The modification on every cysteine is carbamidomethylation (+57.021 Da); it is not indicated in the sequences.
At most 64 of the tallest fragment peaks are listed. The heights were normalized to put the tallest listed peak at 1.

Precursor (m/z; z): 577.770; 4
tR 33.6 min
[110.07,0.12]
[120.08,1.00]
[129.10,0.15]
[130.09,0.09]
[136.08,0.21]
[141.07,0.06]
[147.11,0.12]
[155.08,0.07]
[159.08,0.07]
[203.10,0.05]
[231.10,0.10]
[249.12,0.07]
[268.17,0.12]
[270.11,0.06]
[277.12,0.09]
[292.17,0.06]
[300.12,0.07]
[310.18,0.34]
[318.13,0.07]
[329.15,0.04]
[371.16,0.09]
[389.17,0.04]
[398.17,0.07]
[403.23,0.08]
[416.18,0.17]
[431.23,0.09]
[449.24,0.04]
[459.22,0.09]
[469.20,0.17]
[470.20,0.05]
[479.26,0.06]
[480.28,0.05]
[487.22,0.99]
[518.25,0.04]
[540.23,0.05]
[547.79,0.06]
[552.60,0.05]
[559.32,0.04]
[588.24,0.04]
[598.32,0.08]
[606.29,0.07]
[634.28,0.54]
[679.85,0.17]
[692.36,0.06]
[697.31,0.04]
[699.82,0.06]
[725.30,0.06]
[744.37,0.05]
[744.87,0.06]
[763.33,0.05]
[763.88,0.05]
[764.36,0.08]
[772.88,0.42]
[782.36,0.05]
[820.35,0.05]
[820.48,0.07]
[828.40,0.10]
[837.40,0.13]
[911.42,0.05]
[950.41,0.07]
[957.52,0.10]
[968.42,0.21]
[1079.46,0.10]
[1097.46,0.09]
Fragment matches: 120.08 (immonium F); 772.88 (y13++); 310.18 (y2+); 136.08 (immonium Y); 679.85 (y11++); 129.10 (y1-H2O+); 837.40 (y14++); 147.11 (y1+); 268.17 (internal-PGI); 110.07 (immonium H); 231.10 (internal-TE); 828.40 (y14-H2O++); 957.52 (y8+); 277.12 (internal-FE); 130.09 (y1-NH3+); 431.23 (internal-PGIY); 598.32 (y10++); 249.12 (internal-FE-CO); 155.08 (internal-PG); 300.12 (internal-TES-H2O); 318.13 (internal-TES); 159.08 (internal-SA); 692.36 (y6+); 292.17 (y2-H2O+); 479.26 (y8++); 547.79 (y9++); 744.87 (y12++ isotope); 270.11 (internal-DPG); 141.07 (internal-SA-H2O); 203.10 (internal-TE-CO); 763.88 (y13-H2O++); 744.37 (y12++); 480.28 (y4+); 389.17 (internal-TESA); 518.25 (internal-HHKD)
Candidate sequences: {"[Acetyl]-GTESAFEGEYTHHKDPGIYK": 0.99}
PTMs: acetylation on the N-terminus
Elemental formula: C103H146N26O35
Calculated monoisotopic mass: 2307.0444 Da
Explained intensity: 56%
Backbone bonds with an ion: 11 of 19
Protein's organism: Homo sapiens
Order taken from the database: G1-F6, H13-K14, D15-P16, G17-I18

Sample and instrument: The sample comes from Homo sapiens. The peptides result from digestion with trypsin. Fragmented by HCD.